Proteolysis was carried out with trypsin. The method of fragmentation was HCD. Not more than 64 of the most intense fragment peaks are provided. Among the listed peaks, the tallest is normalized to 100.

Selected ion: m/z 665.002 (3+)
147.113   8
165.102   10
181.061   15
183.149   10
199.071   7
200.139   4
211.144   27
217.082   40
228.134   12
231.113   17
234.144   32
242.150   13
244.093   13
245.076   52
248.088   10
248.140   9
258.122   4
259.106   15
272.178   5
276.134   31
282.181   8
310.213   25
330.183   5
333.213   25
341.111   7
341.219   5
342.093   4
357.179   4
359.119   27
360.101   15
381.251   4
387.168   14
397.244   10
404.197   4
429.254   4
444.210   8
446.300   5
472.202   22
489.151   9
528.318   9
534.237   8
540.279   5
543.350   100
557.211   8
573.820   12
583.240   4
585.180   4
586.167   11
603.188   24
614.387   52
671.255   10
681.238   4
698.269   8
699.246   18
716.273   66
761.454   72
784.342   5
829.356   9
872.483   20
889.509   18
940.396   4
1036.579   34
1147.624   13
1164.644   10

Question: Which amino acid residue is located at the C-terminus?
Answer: Lysine (K)

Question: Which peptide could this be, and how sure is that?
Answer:
#1 DEDENLIQFQFAPLVSK, firm

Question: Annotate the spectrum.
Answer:
147.113  y1
183.149  internal PL-CO
200.139  internal NL-CO
211.144  internal PL
217.082  a2
228.134  internal NL
234.144  y2
242.150  internal IQ
244.093  internal EN
245.076  b2
248.140  internal QF-CO
272.178  y5 2+
276.134  internal QF
282.181  internal APL
310.213  internal PLV
333.213  y3
341.111  internal DEN-H2O
341.219  internal NLI
342.093  b3-H2O
357.179  internal ENL
359.119  internal DEN
360.101  b3
381.251  internal APLV
397.244  internal PLVS
446.300  y4
472.202  internal DENL
543.350  y5
573.820  y10-H2O 2+
585.180  b5-H2O
586.167  b5-NH3
603.188  b5
614.387  y6
698.269  b6-H2O
699.246  b6-NH3
716.273  b6
761.454  y7
829.356  b7
872.483  y8-NH3
889.509  y8
940.396  b8-NH3
1036.579  y9
1147.624  y10-NH3
1164.644  y10

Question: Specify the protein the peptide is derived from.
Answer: Transporter (Bd1738, Q6MM98, Bdellovibrio bacteriovorus), residues 109 to 125.